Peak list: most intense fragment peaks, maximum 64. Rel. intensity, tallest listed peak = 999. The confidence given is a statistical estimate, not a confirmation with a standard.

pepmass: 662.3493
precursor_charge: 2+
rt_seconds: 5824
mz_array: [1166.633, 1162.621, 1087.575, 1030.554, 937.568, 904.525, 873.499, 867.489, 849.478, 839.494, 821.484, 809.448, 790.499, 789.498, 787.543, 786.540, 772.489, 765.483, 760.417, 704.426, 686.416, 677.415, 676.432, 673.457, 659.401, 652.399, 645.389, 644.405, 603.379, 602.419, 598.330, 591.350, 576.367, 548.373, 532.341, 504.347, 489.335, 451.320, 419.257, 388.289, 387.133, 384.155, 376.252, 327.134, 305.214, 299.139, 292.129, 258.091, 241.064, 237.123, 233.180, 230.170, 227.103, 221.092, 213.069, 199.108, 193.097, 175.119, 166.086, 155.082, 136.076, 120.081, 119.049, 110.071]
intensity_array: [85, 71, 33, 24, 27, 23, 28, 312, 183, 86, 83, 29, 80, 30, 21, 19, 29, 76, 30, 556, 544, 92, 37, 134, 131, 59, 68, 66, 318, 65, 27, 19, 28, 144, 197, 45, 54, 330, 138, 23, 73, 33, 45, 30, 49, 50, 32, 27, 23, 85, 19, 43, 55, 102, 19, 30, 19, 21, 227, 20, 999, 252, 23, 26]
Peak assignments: 136.076 [Imm-Y], 704.426 [b4], 686.416 [b4-H2O], 603.379 [b3], 867.489 [b5], 120.081 [Imm-F], 166.086 [y1], 532.341 [b2], 849.478 [b5-H2O], 419.257 [b1], 221.092 [internal-YG], 839.494 [a5], 237.123 [y2], 299.139 [internal-YY-CO], 305.214 [tag ion], 504.347 [a2], 676.432 [a4], 384.155 [internal-YYG], 1087.575 [b7], 292.129 [internal-YGA], 327.134 [internal-YY], 1030.554 [b6], 193.097 [internal-YG-CO]
Peptide call: [+304.2071]-NIATYYGAF, probability 99%
Calculated mass: 1322.6831 Da; Error: +0.7 ppm; Explained intensity: 65%; Precursor neutral mass: 1322.684 Da; Cleavage: one end was not made by the enzyme; Order not shown by the fragments: none

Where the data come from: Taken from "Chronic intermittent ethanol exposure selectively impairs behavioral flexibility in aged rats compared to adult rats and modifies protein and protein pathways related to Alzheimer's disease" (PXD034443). This one is from Rattus norvegicus. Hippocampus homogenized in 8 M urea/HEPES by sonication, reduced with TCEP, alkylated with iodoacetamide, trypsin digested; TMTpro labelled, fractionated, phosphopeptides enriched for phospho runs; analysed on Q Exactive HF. Experimental condition: material: hippocampus; time: young adult (8 weeks old at start); tmt mix: ethanol gavage and water gavage rats; fraction: 6. Digest: trypsin. For these measurements the instrument was Q Exactive HF.